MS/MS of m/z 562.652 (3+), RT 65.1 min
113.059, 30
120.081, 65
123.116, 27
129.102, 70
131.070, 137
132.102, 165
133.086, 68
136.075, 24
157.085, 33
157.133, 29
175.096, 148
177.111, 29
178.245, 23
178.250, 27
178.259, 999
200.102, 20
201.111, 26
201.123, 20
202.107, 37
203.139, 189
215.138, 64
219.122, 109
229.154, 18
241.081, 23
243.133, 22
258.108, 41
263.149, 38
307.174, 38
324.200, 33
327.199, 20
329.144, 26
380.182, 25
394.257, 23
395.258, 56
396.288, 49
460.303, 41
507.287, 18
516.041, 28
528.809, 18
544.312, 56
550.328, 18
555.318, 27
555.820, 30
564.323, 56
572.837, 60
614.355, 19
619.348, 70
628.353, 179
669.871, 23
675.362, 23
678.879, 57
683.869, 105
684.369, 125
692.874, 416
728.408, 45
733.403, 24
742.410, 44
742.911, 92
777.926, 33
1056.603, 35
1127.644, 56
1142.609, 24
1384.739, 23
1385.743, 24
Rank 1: ELKSRLDTLAQEVAL
Estimated probability: 99%
Mods: none; Elemental formula: C73H128N20O25; Calculated monoisotopic mass: 1684.9359 Da; Backbone bonds with an ion: 8 of 14; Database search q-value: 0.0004
Ions assigned: 132.102: y1, 177.111: b3-18^2, 203.139: y2, 215.138: a2, 243.133: b2, 329.144: int AQE, 528.809: b9^2, 555.318: b10-18^2, 555.820: b10-18^2 iso1, 564.323: b10^2, 614.355: b5, 619.348: b11-18^2, 628.353: b11^2, 683.869: b12-18^2, 684.369: b12-18^2 iso1, 692.874: b12^2, 733.403: b13-18^2, 742.410: b13^2, 777.926: b14^2, 1056.603: b9, 1127.644: b10, 1384.739: b12, 1385.743: b12 iso1

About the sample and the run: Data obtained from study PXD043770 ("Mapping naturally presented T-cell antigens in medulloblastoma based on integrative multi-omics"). Sample: Homo sapiens. Recorded for this sample: material: brain tumor tissue; clinical group: medulloblastoma; extract: HLA class II immunoprecipitation (Tü39 and L243). Digestion: none; peptides measured without protease treatment. Fragmentation was carried out by HCD, with Orbitrap Fusion Lumos as the instrument.